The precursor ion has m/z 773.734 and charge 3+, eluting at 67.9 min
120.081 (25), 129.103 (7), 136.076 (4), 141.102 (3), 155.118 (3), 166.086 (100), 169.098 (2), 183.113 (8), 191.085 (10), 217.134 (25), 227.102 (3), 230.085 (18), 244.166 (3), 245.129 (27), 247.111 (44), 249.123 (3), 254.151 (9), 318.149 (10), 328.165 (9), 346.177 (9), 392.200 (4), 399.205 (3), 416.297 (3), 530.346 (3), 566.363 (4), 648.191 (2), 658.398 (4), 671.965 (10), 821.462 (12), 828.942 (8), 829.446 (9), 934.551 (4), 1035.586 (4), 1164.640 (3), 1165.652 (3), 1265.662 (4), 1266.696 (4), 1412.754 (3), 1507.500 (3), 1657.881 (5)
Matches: {"VM(ox)APFTPFFTETLYQNLRK": "very strong, 99%"}
Intensity explained: 44% | Cleavages seen: 11 of 18 | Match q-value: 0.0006 | Measured neutral mass: 2318.180 Da | Residues whose order the peaks leave open: V1-M2, P4-T6, P7-F8, F9-T10, L17-K19
Ions assigned:
b(2)	247.111
Imm-F	120.081
y(6)	821.462
b(3)	318.149
internal-PFT-H2O	328.165
y(13)++ iso1	829.446
b(3)-CH4SO	254.151
internal-PFT	346.177
b(2)-CH4SO	183.113
y(13)++	828.942
y(1)-H2O	129.103
y(8)	1035.586
y(7)	934.551
Imm-Y	136.076
internal-PFF	392.200
y(5)	658.398
y(9) iso1	1165.652
y(4)	530.346
y(9)	1164.640
y(11)	1412.754
y(3)	416.297

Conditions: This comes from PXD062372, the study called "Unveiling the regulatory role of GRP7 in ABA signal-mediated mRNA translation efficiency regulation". The sample derives from Arabidopsis thaliana. Sample details: material: seedlings, 3 days old; strain: Col-0; genotype: wild type (no FLAG tag); extract: anti-FLAG immunoprecipitate; method: in-gel digest, nanoLC-MS/MS Q Exactive. Protein cleavage by trypsin. Fragmentation = HCD.